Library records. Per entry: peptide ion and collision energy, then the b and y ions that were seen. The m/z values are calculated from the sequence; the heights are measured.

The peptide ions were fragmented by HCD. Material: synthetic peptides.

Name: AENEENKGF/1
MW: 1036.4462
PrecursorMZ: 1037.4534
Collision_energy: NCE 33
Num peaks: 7
201.087 275 b2
315.130 610 b3
351.203 963 y3
444.173 495 b4
465.246 999 y4
573.215 447 b5
872.374 749 b8

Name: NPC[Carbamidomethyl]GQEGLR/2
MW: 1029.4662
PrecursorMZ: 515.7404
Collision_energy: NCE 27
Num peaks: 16
175.119 48 y1
212.103 49 b2
288.203 13 y2
345.224 98 y3
372.134 51 b3
410.193 171 y7 2+
429.155 8 b4
458.719 999 y8 2+
474.267 96 y4
557.214 3 b5
602.326 42 y5
659.347 340 y6
686.256 11 b6
819.378 201 y7
856.362 3 b8
916.431 18 y8

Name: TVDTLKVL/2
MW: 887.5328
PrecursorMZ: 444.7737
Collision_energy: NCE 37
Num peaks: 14
132.102 291 y1
201.123 999 b2
231.170 151 y2
316.150 405 b3
359.265 845 y3
394.250 8 y7 2+
417.198 133 b4
472.349 102 y4
530.282 21 b5
573.397 67 y5
658.377 7 b6
688.424 176 y6
757.445 27 b7
787.492 8 y7

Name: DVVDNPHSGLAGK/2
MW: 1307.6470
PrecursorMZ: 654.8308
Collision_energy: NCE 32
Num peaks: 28
147.113 106 y1
204.134 232 y2
215.103 999 b2
275.171 163 y3
314.171 134 b3
335.188 93 y7 2+
383.714 150 y8 2+
388.255 22 y4
429.198 99 b4
440.735 63 y9 2+
445.277 93 y5
498.249 161 y10 2+
532.309 258 y6
543.241 49 b5
547.783 325 y11 2+
553.267 30 b11 2+
597.317 20 y12 2+
640.294 13 b6
669.368 245 y7
766.421 692 y8
777.353 42 b7
864.385 47 b8
880.464 167 y9
995.490 501 y10
1034.490 46 b10
1094.559 257 y11
1105.527 74 b11
1162.549 21 b12

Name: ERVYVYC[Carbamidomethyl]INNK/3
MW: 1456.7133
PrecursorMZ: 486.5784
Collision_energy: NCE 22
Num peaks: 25
147.113 17 y1
244.645 43 y4 2+
261.156 58 y2
274.645 46 b4 2+
286.151 9 b2
324.179 82 b5 2+
324.660 209 y5 2+
375.199 259 y3
385.219 49 b3
405.711 110 b6 2+
406.192 455 y6 2+
455.726 21 y7 2+
485.726 95 b7 2+
488.283 599 y4
537.258 2 y8 2+
542.268 7 b8 2+
548.283 501 b4
647.351 999 b5
648.313 881 y5
656.311 6 b10 2+
664.843 2 y10 2+
810.414 230 b6
811.377 381 y6
910.445 14 y7
970.445 51 b7

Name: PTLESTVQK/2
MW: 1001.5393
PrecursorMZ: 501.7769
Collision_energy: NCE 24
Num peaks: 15
147.113 258 y1
199.108 716 b2
275.171 126 y2
312.192 44 b3
402.727 42 y7 2+
441.234 192 b4
453.251 37 y8 2+
528.266 61 b5
562.320 227 y5
629.314 99 b6
691.362 503 y6
728.383 78 b7
804.446 999 y7
856.441 84 b8
905.494 473 y8

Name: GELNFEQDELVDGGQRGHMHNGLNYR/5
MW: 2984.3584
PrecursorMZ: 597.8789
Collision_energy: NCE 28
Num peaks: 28
175.119 16 y1
187.071 200 b2
300.155 74 b3
414.198 63 b4
437.220 79 y7 2+
502.740 38 y8 2+
513.916 10 y13 3+
532.924 258 y14 3+
561.267 99 b5
571.266 750 y15 3+
571.270 750 y9 2+
604.289 999 y16 3+
622.331 54 y5
641.983 602 y17 3+
684.998 154 y18 3+
690.309 36 b6
723.340 335 y19 3+
736.374 78 y6
766.026 134 y20 3+
798.882 97 y14 2+
809.040 53 y21 3+
856.395 168 y15 2+
858.063 27 y22 3+
873.433 27 y7
905.929 64 y16 2+
933.395 29 b8
962.471 24 y17 2+
1062.438 27 b9

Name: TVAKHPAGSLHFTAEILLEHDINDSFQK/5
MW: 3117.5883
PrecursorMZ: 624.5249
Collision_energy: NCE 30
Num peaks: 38
147.113 151 y1
201.123 268 b2
269.161 29 b5 2+
272.160 42 b3
275.171 38 y2
353.206 32 b7 2+
367.205 154 b11 3+
400.255 39 b4
416.228 59 b12 3+
449.910 111 b13 3+
473.589 39 b14 3+
481.775 30 b10 2+
509.272 120 y4
516.604 37 b15 3+
537.314 62 b5
550.304 152 b11 2+
552.259 126 y9 2+
554.298 31 b16 3+
591.300 37 y15 3+
616.781 62 y10 2+
623.838 42 b12 2+
673.323 114 y11 2+
709.881 44 b14 2+
718.388 42 b20 3+
729.865 109 y12 2+
757.387 999 y19 3+
774.402 122 b15 2+
786.407 127 y13 2+
794.425 76 b22 3+
830.944 148 b16 2+
850.928 82 y14 2+
851.426 139 y7
861.434 200 y23 3+
886.447 166 y15 2+
907.121 52 y24 3+
936.971 136 y16 2+
966.453 91 y8
1010.505 82 y17 2+

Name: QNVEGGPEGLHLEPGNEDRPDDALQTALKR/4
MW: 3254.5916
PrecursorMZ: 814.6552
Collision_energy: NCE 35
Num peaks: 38
175.119 405 y1
243.109 345 b2
303.214 38 y2
342.177 125 b3
416.298 25 y3
471.220 16 b4
487.335 42 y4
528.241 20 b5
588.383 77 y5
614.338 19 y11 2+
632.657 23 y17 3+
692.389 249 y12 2+
716.441 49 y6
749.902 128 y13 2+
759.052 181 y20 3+
814.424 96 y14 2+
815.754 84 y22 3+
829.525 18 y7
871.445 27 y15 2+
891.119 132 y24 3+
899.956 67 y16 2+
900.562 240 y8
910.126 107 y25 3+
929.134 339 y26 3+
947.441 12 b27 3+
948.482 999 y17 2+
972.148 182 y27 3+
1013.003 327 y18 2+
1015.589 147 y9
1069.545 358 y19 2+
1118.522 22 b11
1138.075 288 y20 2+
1194.617 28 y21 2+
1223.128 59 y22 2+
1227.669 92 y11
1287.649 16 y23 2+
1383.770 12 y12
1393.197 11 y26 2+

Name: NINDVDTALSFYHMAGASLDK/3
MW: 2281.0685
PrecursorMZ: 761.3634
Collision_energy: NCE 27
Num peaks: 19
147.113 105 y1
228.134 235 b2
342.177 28 b3
457.204 39 b4
462.256 33 y4
590.314 31 y6
661.352 56 y7
663.811 47 y12 2+
720.353 35 y13 2+
755.872 79 y14 2+
792.392 45 y8
806.395 164 y15 2+
863.909 422 y16 2+
913.443 155 y17 2+
970.957 257 y18 2+
1027.978 999 y19 2+
1092.514 113 y10
1239.583 42 y11
1326.615 149 y12